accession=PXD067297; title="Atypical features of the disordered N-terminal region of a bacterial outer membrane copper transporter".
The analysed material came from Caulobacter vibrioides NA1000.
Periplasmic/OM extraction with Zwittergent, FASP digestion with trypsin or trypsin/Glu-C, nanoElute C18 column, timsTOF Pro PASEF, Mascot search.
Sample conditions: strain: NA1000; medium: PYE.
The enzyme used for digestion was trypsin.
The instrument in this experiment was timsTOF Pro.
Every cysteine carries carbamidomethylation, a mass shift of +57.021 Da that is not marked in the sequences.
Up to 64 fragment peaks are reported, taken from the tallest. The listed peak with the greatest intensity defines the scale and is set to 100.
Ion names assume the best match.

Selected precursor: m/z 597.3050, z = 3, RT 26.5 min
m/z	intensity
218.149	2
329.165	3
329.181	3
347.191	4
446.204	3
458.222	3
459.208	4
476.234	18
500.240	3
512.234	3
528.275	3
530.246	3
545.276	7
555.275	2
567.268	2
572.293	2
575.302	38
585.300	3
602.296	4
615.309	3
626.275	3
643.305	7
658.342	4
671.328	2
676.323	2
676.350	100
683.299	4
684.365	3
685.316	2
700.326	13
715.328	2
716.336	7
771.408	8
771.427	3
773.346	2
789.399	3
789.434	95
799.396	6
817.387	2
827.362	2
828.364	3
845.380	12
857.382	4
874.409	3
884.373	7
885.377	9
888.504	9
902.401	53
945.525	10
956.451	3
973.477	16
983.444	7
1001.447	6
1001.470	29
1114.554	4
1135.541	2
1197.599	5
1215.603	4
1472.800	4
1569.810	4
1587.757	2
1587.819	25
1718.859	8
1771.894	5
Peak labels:
- y2, 218.149
- y3, 347.191
- y4, 476.234
- y5, 575.302
- y6, 676.350
- y7, 789.434
- y8, 888.504
- y9, 945.525
- y14, 1472.800
- y15, 1587.819
- y16, 1718.859
- b4, 446.204
- b5, 545.276
- b6, 602.296
- b7, 716.336
- b8, 845.380
- b9, 902.401
- b10, 1001.470
- b11, 1114.554
- b12, 1215.603
- y3-H2O, 329.181
- y4-H2O, 458.222
- y4-NH3, 459.208
- y6-H2O, 658.342
- y7-H2O, 771.427
- y15-H2O, 1569.810
- b8-H2O, 827.362
- b9-NH3, 885.377
- b12-H2O, 1197.599
- a8, 817.387
- a9, 874.409
- a10, 973.477
Match: AMDKVGNEGVITVEEAK (prob. 0.99)
Precursor mass error: +0.2 ppm
Matched intensity: 80%
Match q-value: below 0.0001
Source protein: Chaperonin GroEL (groEL, B8H163)
Position in protein: 165-181
Species: Caulobacter vibrioides